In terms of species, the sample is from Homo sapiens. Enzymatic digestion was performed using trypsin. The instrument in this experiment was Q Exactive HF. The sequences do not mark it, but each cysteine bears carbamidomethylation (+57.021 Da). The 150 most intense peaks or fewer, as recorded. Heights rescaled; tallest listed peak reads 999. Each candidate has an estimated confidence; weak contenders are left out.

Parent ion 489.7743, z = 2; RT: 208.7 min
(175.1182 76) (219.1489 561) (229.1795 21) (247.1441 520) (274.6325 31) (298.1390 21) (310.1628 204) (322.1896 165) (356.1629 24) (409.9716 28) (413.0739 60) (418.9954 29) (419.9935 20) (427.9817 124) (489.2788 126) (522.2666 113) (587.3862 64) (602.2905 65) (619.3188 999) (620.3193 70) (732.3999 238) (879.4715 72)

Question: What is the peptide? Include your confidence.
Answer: VFIPAEFR
Confidence: confident, 99%

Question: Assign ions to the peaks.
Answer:
175.1182: y1
322.1896: y2
522.2666: y4
619.3188: y5
310.1628: y5^2
732.3999: y6
879.4715: y7
247.1441: b2
602.2905: y5-17
219.1489: a2
298.1390: internal PAE
620.3193: y5 iso1